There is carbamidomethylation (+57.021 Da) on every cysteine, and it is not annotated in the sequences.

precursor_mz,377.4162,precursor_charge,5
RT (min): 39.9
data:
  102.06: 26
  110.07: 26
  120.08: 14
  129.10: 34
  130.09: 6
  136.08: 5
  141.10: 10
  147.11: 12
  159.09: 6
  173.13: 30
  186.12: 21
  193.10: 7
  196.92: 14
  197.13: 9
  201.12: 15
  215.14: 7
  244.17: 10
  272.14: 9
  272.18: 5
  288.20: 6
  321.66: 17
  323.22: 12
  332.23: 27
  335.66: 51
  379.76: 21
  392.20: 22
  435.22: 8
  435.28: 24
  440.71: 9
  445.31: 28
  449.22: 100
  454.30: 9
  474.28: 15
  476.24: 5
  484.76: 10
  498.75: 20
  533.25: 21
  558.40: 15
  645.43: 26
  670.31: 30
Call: RDFNHINVELSLLGKK
Certainty: near certain, 99%
Not ruled out: none
Monoisotopic mass: 1882.0425 Da; Precursor mass error: +1.1 ppm; Intensity explained: 81%; Protein match: Large ribosomal subunit protein uL6 (RPL9, P32969); Location: 36-51; Taxon: Homo sapiens; Observed mass: 1882.045 Da; Order taken from the database: R1-D2, F3-N4, G14-K15
Peak annotations: 102.06: E immonium | 110.07: H immonium | 120.08: F immonium | 129.10: y1-18 | 130.09: y1-17 | 147.11: y1 | 173.13: int. LS-28 | 186.12: int. GK | 201.12: int. LS | 272.14: b2 | 323.22: y6(2+) | 332.23: y3 | 335.66: b5(2+) | 379.76: y7(2+) | 392.20: b6(2+) | 435.28: y8-18(2+) | 440.71: b7-17(2+) | 445.31: y4 | 449.22: b7(2+) | 498.75: b8(2+) | 533.25: b4 | 558.40: y5 | 645.43: y6 | 670.31: b5

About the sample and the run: Taxonomy: Homo sapiens. Sample details: strain: HEK293T; medium: DMEM with 10% fetal calf serum and 2 mM glutamine; method: Q Exactive, HCD, label-free. Digest: trypsin. For these spectra the fragmentation method was HCD.